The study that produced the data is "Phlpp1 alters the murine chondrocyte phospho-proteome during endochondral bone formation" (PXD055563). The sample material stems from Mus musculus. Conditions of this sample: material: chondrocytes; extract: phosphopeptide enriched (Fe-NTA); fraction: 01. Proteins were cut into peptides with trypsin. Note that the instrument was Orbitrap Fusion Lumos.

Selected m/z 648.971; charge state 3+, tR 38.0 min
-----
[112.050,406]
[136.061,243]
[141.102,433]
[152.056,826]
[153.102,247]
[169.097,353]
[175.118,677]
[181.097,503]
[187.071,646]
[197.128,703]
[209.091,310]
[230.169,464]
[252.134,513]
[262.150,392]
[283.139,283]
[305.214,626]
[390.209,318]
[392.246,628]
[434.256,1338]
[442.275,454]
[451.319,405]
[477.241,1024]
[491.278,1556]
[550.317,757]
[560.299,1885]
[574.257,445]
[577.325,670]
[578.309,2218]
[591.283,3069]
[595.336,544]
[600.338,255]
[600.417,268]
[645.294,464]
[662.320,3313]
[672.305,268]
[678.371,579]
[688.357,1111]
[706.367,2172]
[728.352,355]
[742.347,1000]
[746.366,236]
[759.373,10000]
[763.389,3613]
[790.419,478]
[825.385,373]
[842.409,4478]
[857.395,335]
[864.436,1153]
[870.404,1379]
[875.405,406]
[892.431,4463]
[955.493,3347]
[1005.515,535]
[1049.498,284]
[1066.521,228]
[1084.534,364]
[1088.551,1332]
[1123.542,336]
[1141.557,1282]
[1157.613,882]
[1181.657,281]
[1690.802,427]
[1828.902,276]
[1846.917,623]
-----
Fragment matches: y7 759.37 | y8-H3PO4 842.41 | b6 892.43 | b5 763.39 | y9-H3PO4 955.49 | y6 662.32 | y5 591.28 | b3 578.31 | b4 706.37 | b3-H2O 560.30 | b2 491.28 | b1 434.26 | b8-H3PO4 1088.55 | y11-H3PO4 1141.56 | a6 864.44 | b4-H2O 688.36 | y4 477.24 | y7-NH3 742.35 | a3 550.32 | y1 175.12 | internal GE 187.07 | whole tag 305.21 | a4 678.37 | b7 1005.52 | y6-NH3 645.29 | y5-NH3 574.26 | internal PA-CO 141.10 | b6-NH3 875.41 | y2 262.15 | y10-H3PO4 1084.53 | internal PA 169.10 | y3 390.21 | internal PAN 283.14 | b5-NH3 746.37
Ranked matches: {"(+304.21)-EGSQGELT(+79.97)PANSQSR": "99%"}
Modifications: a TMTpro tag on the N-terminus and phosphorylation on T8 | Formula: C69[13C]7H127N22[15N]2O33P | Share of listed intensity explained: 80% | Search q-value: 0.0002 | Protein match: COP9 signalosome complex subunit 1 (Gps1, Q99LD4) | Protein's organism: Mus musculus